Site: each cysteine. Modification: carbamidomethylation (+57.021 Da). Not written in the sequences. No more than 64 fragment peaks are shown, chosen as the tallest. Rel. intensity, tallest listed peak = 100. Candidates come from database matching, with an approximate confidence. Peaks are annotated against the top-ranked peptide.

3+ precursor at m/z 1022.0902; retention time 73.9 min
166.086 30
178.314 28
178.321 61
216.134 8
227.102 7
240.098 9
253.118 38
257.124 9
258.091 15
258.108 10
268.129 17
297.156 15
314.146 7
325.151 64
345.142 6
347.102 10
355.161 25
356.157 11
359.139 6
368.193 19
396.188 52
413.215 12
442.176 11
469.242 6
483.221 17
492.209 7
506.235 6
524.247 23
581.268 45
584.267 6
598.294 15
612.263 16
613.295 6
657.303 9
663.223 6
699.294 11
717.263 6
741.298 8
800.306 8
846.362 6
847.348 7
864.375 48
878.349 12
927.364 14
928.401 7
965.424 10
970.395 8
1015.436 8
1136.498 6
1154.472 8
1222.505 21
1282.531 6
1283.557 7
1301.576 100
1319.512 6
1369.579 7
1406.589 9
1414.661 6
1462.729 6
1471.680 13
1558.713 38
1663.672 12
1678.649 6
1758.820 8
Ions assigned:
| m/z | ion |
|---|---|
| 166.086 | y1 |
| 216.134 | int SK |
| 227.102 | int PE |
| 240.098 | int EQ-H2O |
| 253.118 | y2 |
| 257.124 | int QQ |
| 258.091 | int PC |
| 258.108 | int EQ |
| 268.129 | b3 |
| 297.156 | a4 |
| 314.146 | int GGAQ |
| 325.151 | b4 |
| 345.142 | int QES |
| 347.102 | int CGE |
| 355.161 | int PEQ |
| 359.139 | int PCT |
| 368.193 | a5 |
| 396.188 | b5 |
| 442.176 | int PCPS |
| 483.221 | int PEQQ |
| 492.209 | y4-H2O |
| 506.235 | b6-H2O |
| 524.247 | b6 |
| 581.268 | b7 |
| 612.263 | int PEQQE |
| 699.294 | int PEQQES |
| 741.298 | b8 |
| 846.362 | y7-H2O |
| 847.348 | y7-NH3 |
| 864.375 | y7 |
| 927.364 | b10 |
| 965.424 | y8 |
| 1222.505 | y10 |
| 1406.589 | y12 |
| 1663.672 | y14 |
Assignment: [Gln->pyro-Glu]-QVGGAQGCGECVSKPCPSPCTPEQQESF (0.99)
PTMs: cyclisation to pyroglutamate on the N-terminus | Molecular formula: C124H190N36O47S4 | Calculated monoisotopic mass: 3063.2467 Da | Mass error: +0.7 ppm | Bond coverage: 14 of 27 | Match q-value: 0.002 | Protein match: IgGFc-binding protein (FCGBP, Q9Y6R7) | Order not shown by the fragments: Q1-G3, G9-E10, C11-K14, P15-C16, P17-S18, P19-C20, P22-E26

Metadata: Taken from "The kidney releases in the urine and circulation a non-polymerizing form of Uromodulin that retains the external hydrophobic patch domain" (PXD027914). Sample organism: Homo sapiens. Recorded for this sample: method: Orbitrap Fusion Lumos, chymotrypsin digest, EThcD. Digestion was done with chymotrypsin. How were the ions fragmented? By HCD.